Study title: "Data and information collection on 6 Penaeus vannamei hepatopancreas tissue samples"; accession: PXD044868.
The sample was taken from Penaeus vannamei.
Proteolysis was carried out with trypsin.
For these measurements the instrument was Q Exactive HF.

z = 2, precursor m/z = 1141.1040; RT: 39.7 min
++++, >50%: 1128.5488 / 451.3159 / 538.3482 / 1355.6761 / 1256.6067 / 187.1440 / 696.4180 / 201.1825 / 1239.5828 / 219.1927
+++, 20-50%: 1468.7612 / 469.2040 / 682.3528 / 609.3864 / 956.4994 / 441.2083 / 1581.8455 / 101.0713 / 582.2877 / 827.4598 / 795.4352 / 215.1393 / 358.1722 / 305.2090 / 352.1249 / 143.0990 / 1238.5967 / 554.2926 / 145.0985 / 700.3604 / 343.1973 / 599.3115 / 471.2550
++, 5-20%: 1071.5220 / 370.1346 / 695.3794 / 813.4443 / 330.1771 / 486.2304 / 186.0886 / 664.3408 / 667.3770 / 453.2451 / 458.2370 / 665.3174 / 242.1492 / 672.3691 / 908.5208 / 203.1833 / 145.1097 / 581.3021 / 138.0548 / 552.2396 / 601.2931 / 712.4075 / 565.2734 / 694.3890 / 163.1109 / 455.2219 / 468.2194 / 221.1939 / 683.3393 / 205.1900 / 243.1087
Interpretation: TIQGGSGVLLVQGDEMSASK[iTRAQ8plex]
Chance of being right: 0.99
Molecular formula: C89[13C]7H165N26[15N]O34S
Calculated monoisotopic mass: 2280.1938 Da
Share of listed intensity explained: 61%
Bond coverage: 15 of 19
Precursor neutral mass: 2280.193 Da
Order taken from the database: T1-I2, G4-G7
Identified fragments:
m/z 101.0713: Imm-Q
m/z 186.0886: QG internal
m/z 187.1440: a2
m/z 215.1393: b2
m/z 242.1492: IQ internal
m/z 243.1087: QGG internal
m/z 343.1973: b3
m/z 451.3159: y1
m/z 538.3482: y2
m/z 601.2931: b7
m/z 609.3864: y3
m/z 672.3691: a8
m/z 682.3528: b8-H2O
m/z 683.3393: b8-NH3
m/z 696.4180: y4
m/z 700.3604: b8
m/z 795.4352: b9-H2O
m/z 813.4443: b9
m/z 827.4598: y5
m/z 908.5208: b10-H2O
m/z 956.4994: y6
m/z 1071.5220: y7
m/z 1128.5488: y8
m/z 1238.5967: y9-H2O
m/z 1239.5828: y9-NH3
m/z 1256.6067: y9
m/z 1355.6761: y10
m/z 1468.7612: y11
m/z 1581.8455: y12